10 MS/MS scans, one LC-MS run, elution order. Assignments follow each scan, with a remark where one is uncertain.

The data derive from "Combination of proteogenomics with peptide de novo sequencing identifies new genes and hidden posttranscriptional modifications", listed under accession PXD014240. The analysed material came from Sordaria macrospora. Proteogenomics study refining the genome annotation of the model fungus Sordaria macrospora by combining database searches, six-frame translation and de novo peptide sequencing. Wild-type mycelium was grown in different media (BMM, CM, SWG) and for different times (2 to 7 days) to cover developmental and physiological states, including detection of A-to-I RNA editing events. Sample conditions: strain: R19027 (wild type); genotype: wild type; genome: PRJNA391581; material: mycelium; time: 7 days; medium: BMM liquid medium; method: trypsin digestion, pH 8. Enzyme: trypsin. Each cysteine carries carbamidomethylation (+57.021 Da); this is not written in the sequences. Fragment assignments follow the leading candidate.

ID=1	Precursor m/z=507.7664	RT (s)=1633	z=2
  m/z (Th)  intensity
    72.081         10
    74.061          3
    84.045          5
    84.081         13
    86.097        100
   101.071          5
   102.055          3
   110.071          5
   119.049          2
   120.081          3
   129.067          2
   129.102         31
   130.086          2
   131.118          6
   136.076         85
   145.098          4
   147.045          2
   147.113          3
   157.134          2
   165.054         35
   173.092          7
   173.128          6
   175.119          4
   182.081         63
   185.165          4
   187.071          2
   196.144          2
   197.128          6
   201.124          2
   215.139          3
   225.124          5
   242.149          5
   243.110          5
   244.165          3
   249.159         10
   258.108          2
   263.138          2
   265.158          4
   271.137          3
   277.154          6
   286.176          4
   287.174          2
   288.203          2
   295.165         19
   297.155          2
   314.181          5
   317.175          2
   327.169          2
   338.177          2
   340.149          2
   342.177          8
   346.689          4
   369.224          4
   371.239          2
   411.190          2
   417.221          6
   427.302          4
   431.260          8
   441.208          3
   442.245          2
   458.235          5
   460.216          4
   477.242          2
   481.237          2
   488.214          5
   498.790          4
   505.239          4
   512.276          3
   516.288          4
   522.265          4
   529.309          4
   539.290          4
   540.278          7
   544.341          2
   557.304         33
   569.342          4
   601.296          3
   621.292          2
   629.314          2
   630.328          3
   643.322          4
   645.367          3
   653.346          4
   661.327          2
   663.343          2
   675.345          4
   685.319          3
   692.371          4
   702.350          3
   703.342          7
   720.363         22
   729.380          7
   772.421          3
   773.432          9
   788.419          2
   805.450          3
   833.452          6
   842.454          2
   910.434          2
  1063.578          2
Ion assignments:
- 182.081: y1
- 295.165: y2
- 287.174: b3
- 458.235: b5
- 557.304: b6
- 720.363: b7
- 833.452: b8
- 277.154: y2-H2O
- 327.169: b4-NH3
- 441.208: b5-NH3
- 539.290: b6-H2O
- 540.278: b6-NH3
- 702.350: b7-H2O
- 703.342: b7-NH3
- 529.309: a6
- 692.371: a7
- 805.450: a8
- 101.071: int AG-CO
- 129.067: int AG
- 243.110: int AGN
- 263.138: int VY
- 271.137: int GNV
- 342.177: int AGNV
- 72.081: imm. V
- 84.081: imm. K-NH3
- 86.097: imm. L/I
- 136.076: imm. Y
Matches: {"SKAGNVYLY": "95%"}
Mods: none; Calculated monoisotopic mass: 1013.5182 Da; Explained intensity: 57%; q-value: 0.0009; Protein: Fucose-specific lectin (SMACR_08704, A0A8S8ZP26); Location: 238-246

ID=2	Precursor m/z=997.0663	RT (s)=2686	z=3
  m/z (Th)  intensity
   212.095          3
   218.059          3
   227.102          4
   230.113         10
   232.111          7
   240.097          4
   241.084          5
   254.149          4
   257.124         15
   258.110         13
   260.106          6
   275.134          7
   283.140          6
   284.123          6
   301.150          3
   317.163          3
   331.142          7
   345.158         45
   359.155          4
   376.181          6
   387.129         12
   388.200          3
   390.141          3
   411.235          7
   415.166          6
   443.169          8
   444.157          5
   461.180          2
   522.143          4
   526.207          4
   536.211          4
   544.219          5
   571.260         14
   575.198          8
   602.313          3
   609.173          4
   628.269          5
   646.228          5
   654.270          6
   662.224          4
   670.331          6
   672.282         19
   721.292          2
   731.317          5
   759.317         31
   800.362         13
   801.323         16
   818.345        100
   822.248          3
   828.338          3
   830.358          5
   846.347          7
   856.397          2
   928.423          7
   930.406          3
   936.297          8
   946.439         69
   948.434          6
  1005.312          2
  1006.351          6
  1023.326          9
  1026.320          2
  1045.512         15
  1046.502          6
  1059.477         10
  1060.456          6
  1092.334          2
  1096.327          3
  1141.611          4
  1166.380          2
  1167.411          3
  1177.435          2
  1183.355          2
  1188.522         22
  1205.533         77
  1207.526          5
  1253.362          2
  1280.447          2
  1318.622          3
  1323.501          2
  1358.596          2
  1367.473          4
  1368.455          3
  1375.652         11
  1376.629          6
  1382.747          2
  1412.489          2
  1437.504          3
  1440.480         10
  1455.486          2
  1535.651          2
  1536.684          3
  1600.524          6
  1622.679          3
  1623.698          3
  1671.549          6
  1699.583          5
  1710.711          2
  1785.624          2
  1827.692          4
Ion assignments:
- 275.134: y2
- 376.181: y3
- 536.211: y4
- 721.292: y7
- 818.345: y8
- 946.439: y9
- 1045.512: y10
- 1205.533: y11
- 1318.622: y12
- 1375.652: y13
- 1535.651: y14
- 1622.679: y15
- 345.158: b3
- 571.260: b5
- 628.269: b6
- 759.317: b7
- 846.347: b8
- 1280.447: b11
- 1367.473: b12
- 1671.549: b15
- 257.124: y2-H2O
- 258.110: y2-NH3
- 359.155: y3-NH3
- 801.323: y8-NH3
- 928.423: y9-H2O
- 1188.522: y11-NH3
- 1358.596: y13-NH3
- 828.338: b8-H2O
- 1437.504: b13-NH3
- 317.163: a3
- 731.317: a7
- 218.059: int CG
- 227.102: int PE
- 230.113: int TQ
- 232.111: int CV-CO
- 260.106: int CV
- 283.140: int PGGA
- 284.123: int PEG
- 331.142: int CGI
- 387.129: int CPE
- 388.200: int CVK
- 390.141: int CTQ
- 415.166: int PEGM
- 443.169: int PGGAC
- 444.157: int CPEG
- 461.180: int ACTQ
- 522.143: int SCCN
- 544.219: int PGGACT
- 662.224: int PEGMSC
Matches: {"AICPEGMSCCNSSCGICVKPGGACTQQ": "99%"}
Mods: only the fixed ones; Calculated monoisotopic mass: 2988.1785 Da; Explained intensity: 72%; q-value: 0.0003; Protein: Uncharacterized protein (SMACR_01548, A0A8S9A1K7); Location: 201-227

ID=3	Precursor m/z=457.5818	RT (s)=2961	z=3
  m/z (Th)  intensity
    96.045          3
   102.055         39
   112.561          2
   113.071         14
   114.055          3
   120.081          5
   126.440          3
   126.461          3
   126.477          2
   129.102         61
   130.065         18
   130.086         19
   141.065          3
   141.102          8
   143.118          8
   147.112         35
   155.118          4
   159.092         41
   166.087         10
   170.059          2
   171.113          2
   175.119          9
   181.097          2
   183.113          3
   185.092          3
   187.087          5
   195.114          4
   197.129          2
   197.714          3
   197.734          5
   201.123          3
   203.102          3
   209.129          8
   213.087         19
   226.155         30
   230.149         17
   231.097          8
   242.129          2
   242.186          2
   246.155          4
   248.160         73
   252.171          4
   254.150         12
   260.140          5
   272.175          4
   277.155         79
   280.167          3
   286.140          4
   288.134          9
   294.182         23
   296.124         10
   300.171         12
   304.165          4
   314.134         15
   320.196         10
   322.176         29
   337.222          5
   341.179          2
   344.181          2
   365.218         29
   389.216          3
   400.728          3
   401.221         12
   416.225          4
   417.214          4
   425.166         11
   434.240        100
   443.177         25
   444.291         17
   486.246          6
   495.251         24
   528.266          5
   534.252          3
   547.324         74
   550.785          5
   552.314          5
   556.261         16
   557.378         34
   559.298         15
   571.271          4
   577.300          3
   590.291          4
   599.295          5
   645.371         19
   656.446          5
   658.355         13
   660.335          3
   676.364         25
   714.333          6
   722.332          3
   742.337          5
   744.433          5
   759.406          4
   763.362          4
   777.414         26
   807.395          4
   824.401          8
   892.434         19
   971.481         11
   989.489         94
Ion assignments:
- 147.112: y1
- 248.160: y2
- 434.240: y3
- 547.324: y4
- 676.364: y5
- 777.414: y6
- 892.434: y7
- 989.489: y8
- 495.251: y8(2+)
- 559.298: y9(2+)
- 141.065: b1
- 254.150: b2
- 129.102: y1-H2O
- 130.086: y1-NH3
- 230.149: y2-H2O
- 416.225: y3-H2O
- 417.214: y3-NH3
- 658.355: y5-H2O
- 759.406: y6-H2O
- 971.481: y8-H2O
- 486.246: y8-H2O(2+)
- 550.785: y9-NH3(2+)
- 365.218: b3-NH3
- 183.113: b3-NH3(2+)
- 577.300: b5-NH3
- 807.395: b7-NH3
- 113.071: a1
- 226.155: a2
- 185.092: int PD-CO
- 203.102: int TE-CO
- 213.087: int PD
- 231.097: int TE
- 242.186: int LK
- 260.140: int WT-CO
- 272.175: int IW-CO
- 288.134: int WT
- 296.124: int PDT-H2O
- 300.171: int IW
- 314.134: int PDT
- 341.179: int KPD
- 344.181: int TEI
- 401.221: int IWT
- 443.177: int PDTE
- 556.261: int PDTEI
- 742.337: int PDTEIW
- 102.055: imm. E
- 159.092: imm. W
Matches: {"[Delta:H(2)C(2)]-NLKPDTEIWTK": "90%"}
Mods: an acetaldehyde adduct on the N-terminus; Calculated monoisotopic mass: 1369.7242 Da; Explained intensity: 69%; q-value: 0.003; Protein: CENP-V/GFA domain-containing protein (SMACR_06573, A0A8S8ZSD7); Location: 108-118

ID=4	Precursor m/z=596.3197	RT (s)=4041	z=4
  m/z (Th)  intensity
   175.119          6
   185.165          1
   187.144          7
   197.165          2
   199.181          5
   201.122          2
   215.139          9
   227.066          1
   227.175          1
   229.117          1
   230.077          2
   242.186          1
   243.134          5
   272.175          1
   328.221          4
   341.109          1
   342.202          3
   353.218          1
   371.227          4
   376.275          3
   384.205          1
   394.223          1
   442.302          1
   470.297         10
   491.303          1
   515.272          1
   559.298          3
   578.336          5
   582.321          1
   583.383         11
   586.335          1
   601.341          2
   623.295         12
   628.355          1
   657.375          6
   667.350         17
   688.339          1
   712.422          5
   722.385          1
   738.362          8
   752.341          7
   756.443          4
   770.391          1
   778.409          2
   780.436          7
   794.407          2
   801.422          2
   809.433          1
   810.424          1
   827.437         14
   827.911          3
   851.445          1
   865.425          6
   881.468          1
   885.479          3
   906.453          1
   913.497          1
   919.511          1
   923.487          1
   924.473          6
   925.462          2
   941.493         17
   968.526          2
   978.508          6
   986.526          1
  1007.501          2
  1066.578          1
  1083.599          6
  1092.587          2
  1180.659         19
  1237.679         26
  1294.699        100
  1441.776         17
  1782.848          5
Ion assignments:
- 175.119: y1
- 667.350: y6
- 780.436: y7
- 1083.599: y9
- 1180.659: y10
- 394.223: y10(3+)
- 1237.679: y11
- 1294.699: y12
- 1441.776: y13
- 778.409: y14(2+)
- 242.186: b2
- 371.227: b3
- 470.297: b4
- 583.383: b5
- 712.422: b6
- 941.493: b8
- 919.511: y8-NH3
- 1066.578: y9-NH3
- 582.321: y10-NH3(2+)
- 1782.848: y16-NH3
- 353.218: b3-H2O
- 809.433: b7-H2O
- 810.424: b7-NH3
- 923.487: b8-H2O
- 924.473: b8-NH3
- 442.302: a4
- 913.497: a8
- 201.122: int EV-CO
- 215.139: int LE-CO
- 229.117: int EV
- 230.077: int DN
- 243.134: int LE
- 342.202: int LEV
Matches: {"KLEVLEDNFGGPFRLPN[Ammonia-loss]GQIR": "60%", "KLEVLEDNFGGPFRLPNGQ[Ammonia-loss]IR": "10%"}
Localization is not certain.

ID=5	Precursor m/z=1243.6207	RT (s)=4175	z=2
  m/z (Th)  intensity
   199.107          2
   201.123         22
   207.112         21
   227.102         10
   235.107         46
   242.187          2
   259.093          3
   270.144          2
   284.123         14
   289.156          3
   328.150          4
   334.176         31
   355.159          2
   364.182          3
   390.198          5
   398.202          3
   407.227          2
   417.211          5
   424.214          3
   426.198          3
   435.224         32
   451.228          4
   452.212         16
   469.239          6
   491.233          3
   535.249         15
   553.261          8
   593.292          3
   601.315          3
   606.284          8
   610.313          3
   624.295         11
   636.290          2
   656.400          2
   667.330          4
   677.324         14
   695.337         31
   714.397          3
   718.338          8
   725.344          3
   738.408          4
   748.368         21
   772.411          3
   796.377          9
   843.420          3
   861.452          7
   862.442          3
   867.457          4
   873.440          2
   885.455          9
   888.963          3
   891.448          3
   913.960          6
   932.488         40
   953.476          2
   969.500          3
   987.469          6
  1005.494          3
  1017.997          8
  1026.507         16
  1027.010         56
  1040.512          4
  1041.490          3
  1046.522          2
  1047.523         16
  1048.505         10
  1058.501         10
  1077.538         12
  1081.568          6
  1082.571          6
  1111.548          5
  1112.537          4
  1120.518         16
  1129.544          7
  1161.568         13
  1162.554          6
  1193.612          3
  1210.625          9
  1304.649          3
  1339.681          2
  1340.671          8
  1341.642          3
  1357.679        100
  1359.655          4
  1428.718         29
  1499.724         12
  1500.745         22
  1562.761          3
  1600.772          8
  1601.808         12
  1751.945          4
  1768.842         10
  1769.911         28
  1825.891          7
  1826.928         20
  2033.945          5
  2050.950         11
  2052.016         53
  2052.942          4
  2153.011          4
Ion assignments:
- 491.233: y4
- 748.368: y6
- 861.452: y7
- 932.488: y8
- 1047.523: y9
- 1161.568: y10
- 1357.679: y12
- 1428.718: y13
- 1825.891: y18
- 2052.016: y20
- 1026.507: y20(2+)
- 235.107: b2
- 334.176: b3
- 435.224: b4
- 718.338: b7
- 987.469: b10
- 1058.501: b11
- 1129.544: b12
- 259.093: y2-H2O
- 1339.681: y12-H2O
- 1340.671: y12-NH3
- 1017.997: y20-NH3(2+)
- 417.211: b4-H2O
- 1040.512: b11-H2O
- 1111.548: b12-H2O
- 207.112: a2
- 407.227: a4
- 199.107: int TP
- 201.123: int VT
- 227.102: int PE
- 242.187: int LK
- 270.144: int PAT
- 284.123: int PEG
- 328.150: int TPE
- 355.159: int EGPA
- 426.198: int PVNN[Deamidated]
- 452.212: int PEGPA
- 553.261: int PEGPAT
- 610.313: int PVNN[Deamidated]AL
Matches: {"AYVTPEGPATAAPVNN[Deamidated]ALKETLEE": "95%"}
Mods: deamidation on N16; Calculated monoisotopic mass: 2485.2224 Da; Explained intensity: 56%; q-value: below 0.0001; Protein: Uncharacterized protein (SMACR_05988, A0A8S8ZXA1); Location: 259-282

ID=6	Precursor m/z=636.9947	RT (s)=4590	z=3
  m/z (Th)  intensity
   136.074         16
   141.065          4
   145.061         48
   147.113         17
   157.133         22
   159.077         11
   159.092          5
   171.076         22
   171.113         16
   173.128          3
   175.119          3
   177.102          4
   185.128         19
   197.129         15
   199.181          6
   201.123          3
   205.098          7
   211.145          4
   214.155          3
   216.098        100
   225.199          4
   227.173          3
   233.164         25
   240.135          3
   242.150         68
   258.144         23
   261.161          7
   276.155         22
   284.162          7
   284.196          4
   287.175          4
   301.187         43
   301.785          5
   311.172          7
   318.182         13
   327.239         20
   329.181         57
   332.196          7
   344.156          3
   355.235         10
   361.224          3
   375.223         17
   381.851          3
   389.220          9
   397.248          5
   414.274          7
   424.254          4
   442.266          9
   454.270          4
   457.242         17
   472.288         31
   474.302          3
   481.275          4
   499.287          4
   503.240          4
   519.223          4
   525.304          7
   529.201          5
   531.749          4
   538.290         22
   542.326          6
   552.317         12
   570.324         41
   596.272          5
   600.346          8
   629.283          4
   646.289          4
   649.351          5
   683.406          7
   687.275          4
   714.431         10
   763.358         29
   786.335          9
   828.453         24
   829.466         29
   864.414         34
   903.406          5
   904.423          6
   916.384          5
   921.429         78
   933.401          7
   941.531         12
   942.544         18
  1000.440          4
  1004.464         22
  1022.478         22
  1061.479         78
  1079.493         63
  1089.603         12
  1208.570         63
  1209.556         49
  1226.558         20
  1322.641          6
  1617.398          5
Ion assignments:
- 147.113: y1
- 276.155: y2
- 375.223: y3
- 538.290: y4
- 763.358: y7
- 864.414: y8
- 921.429: y9
- 1022.478: y10
- 1079.493: y11
- 1226.558: y12
- 145.061: b2
- 216.098: b3
- 329.181: b4
- 442.266: b5
- 499.287: b6
- 570.324: b7
- 683.406: b8
- 258.144: y2-H2O
- 1004.464: y10-H2O
- 1061.479: y11-H2O
- 311.172: b4-H2O
- 424.254: b5-H2O
- 481.275: b6-H2O
- 552.317: b7-H2O
- 301.187: a4
- 542.326: a7
- 141.065: int GT-H2O
- 157.133: int AI-CO
- 159.077: int GT
- 171.113: int LG
- 177.102: int FG-CO
- 185.128: int AI
- 199.181: int IL-CO
- 205.098: int FG
- 227.173: int IL
- 233.164: int IF-CO
- 242.150: int GAI
- 261.161: int IF
- 284.196: int ILG
- 318.182: int IFG
- 332.196: int AIF
- 355.235: int GAIL
- 389.220: int GAIF
- 136.074: imm. Y
Matches: {"SGAILGAIFGTGTN[Ammonia-loss]GAYVEK": "70%"}

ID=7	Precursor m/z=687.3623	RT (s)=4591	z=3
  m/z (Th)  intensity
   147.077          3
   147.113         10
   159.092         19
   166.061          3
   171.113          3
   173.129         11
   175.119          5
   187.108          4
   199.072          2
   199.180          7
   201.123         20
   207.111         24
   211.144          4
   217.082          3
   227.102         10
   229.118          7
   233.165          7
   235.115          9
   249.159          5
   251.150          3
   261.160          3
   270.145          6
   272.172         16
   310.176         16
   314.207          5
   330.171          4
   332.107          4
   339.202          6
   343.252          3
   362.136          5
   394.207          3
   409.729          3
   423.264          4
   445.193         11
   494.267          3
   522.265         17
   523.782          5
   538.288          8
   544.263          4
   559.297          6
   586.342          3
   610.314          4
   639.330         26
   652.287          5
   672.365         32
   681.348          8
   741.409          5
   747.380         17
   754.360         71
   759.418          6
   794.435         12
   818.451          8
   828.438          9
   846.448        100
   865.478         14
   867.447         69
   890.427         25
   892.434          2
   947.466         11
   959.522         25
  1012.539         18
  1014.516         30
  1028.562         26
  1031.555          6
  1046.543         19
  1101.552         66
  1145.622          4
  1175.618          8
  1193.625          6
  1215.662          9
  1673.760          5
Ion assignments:
- 147.113: y1
- 310.176: y2
- 423.264: y3
- 538.288: y4
- 639.330: y5
- 754.360: y6
- 867.447: y7
- 1014.516: y8
- 1101.552: y9
- 522.265: b5
- 747.380: b8
- 846.448: b9
- 959.522: b10
- 1046.543: b11
- 523.782: b11(2+)
- 1193.625: b12
- 270.145: b3-H2O
- 828.438: b9-H2O
- 1028.562: b11-H2O
- 1175.618: b12-H2O
- 147.077: a2
- 818.451: a9
- 681.348: p-H2O(3+)
- 173.129: int SL-CO
- 199.072: int DT-H2O
- 201.123: int SL
- 211.144: int LP
- 217.082: int DT
- 229.118: int LD
- 233.165: int FL-CO
- 261.160: int FL
- 332.107: int DTD
- 445.193: int LDTD
- 559.297: int PHPAGV
Matches: {"SSLPHPAGVISFLDTDLYK": "98%"}
Mods: none; Calculated monoisotopic mass: 2059.0626 Da; Explained intensity: 68%; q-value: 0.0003; Protein: nicotinate phosphoribosyltransferase (SMACR_01330, A0A8S8ZW58); Location: 5-23

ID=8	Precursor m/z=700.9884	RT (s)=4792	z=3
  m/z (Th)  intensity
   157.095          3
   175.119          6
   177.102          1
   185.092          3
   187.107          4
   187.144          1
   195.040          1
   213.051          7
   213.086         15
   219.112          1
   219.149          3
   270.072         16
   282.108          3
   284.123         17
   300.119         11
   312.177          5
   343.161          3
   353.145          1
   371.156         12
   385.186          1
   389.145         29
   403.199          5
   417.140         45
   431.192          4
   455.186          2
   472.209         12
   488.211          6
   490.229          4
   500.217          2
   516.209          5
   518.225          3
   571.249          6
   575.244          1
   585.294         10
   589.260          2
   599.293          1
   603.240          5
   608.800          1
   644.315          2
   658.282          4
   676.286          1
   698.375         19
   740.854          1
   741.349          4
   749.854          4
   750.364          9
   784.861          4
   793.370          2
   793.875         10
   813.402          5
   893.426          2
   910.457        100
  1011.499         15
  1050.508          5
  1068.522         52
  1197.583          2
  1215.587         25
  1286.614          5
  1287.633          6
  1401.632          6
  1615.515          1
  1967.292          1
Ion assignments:
- 175.119: y1
- 312.177: y2
- 472.209: y3
- 585.294: y4
- 698.375: y5
- 813.402: y6
- 910.457: y7
- 1011.499: y8
- 1068.522: y9
- 1215.587: y10
- 1286.614: y11
- 1401.632: y12
- 749.854: y13(2+)
- 793.370: y14(2+)
- 213.051: b2
- 270.072: b3
- 417.140: b4
- 516.209: b5
- 603.240: b6
- 455.186: y3-NH3
- 893.426: y7-NH3
- 1050.508: y9-H2O
- 1197.583: y10-H2O
- 599.293: y10-H2O(2+)
- 740.854: y13-H2O(2+)
- 741.349: y13-NH3(2+)
- 784.861: y14-NH3(2+)
- 195.040: b2-H2O
- 389.145: a4
- 488.211: a5
- 575.244: a6
- 157.095: int SP-CO
- 185.092: int SP
- 187.107: int VS
- 213.086: int PD
- 219.112: int AF
- 282.108: int SPD-H2O
- 284.123: int PDA
- 300.119: int SPD
- 371.156: int SPDA
- 403.199: int FGTP
- 431.192: int PDAF
- 589.260: int PDAFGT
Matches: {"DN[Ammonia-loss]GFVSPDAFGTPDIICHR": "75%"}

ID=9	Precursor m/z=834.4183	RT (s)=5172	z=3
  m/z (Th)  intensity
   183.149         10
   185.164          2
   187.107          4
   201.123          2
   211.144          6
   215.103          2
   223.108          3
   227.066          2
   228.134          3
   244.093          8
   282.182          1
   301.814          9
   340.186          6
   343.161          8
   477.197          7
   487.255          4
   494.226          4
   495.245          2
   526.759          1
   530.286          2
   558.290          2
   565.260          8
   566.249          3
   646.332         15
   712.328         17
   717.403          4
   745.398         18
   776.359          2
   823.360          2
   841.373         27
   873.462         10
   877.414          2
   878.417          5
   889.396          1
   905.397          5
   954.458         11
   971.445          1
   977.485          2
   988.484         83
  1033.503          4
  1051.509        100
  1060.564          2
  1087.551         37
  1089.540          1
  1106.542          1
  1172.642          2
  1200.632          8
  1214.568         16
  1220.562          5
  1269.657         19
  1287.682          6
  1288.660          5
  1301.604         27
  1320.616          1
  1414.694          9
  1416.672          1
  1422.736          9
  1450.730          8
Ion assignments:
- 494.226: y3
- 565.260: y4
- 712.328: y5
- 841.373: y6
- 954.458: y7
- 1051.509: y8
- 1214.568: y9
- 1301.604: y10
- 1414.694: y11
- 646.332: b5
- 745.398: b6
- 873.462: b7
- 988.484: b8
- 1087.551: b9
- 1200.632: b10
- 1287.682: b11
- 1450.730: b12
- 477.197: y3-NH3
- 823.360: y6-H2O
- 1033.503: y8-H2O
- 971.445: b8-NH3
- 1269.657: b11-H2O
- 717.403: a6
- 1172.642: a10
- 1422.736: a12
- 183.149: int PI-CO
- 187.107: int DV-CO
- 201.123: int IS
- 211.144: int PI
- 215.103: int DV
- 228.134: int QV
- 244.093: int QD
- 340.186: int PIE
- 343.161: int VQD
- 487.255: int PIEF
- 558.290: int PIEFA
- 776.359: int PIEFAW[Dioxidation]
Matches: {"VRDFQVQDVISYPIEFAW[Dioxidation]EK": "90%"}
Mods: dioxidation on W18; Calculated monoisotopic mass: 2500.2274 Da; Explained intensity: 90%; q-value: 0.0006; Protein: Heat shock protein Hsp88 (SMACR_01721, A0A8S8ZYJ1); Location: 387-406

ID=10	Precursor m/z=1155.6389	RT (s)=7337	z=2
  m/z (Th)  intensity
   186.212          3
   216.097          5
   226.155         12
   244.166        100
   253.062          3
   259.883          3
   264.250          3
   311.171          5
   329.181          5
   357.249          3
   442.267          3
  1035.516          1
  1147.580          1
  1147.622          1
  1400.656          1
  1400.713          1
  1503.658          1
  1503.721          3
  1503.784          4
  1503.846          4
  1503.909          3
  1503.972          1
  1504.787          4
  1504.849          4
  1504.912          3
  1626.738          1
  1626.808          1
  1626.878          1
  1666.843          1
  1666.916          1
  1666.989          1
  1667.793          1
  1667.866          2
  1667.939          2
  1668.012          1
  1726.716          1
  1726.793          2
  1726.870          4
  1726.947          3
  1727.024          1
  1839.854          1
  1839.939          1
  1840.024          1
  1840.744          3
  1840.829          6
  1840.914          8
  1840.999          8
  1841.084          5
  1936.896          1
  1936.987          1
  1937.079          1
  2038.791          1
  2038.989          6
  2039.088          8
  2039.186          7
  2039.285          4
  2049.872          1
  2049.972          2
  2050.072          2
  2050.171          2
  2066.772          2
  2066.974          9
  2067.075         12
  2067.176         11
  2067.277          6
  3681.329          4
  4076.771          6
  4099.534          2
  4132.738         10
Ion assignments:
- 244.166: y2
- 357.249: y3
- 1503.846: y13
- 1666.916: y14
- 216.097: b2
- 329.181: b3
- 442.267: b4
- 1840.914: b16
- 2067.075: b18
- 226.155: y2-H2O
- 311.171: b3-H2O
- 1936.987: b17-NH3
- 2050.072: b18-NH3
Matches: {"QSLLTTYPLLTPFIDDIIPK with a sodium ion in place of a proton (+21.982 Da); the site is not settled": "40%"}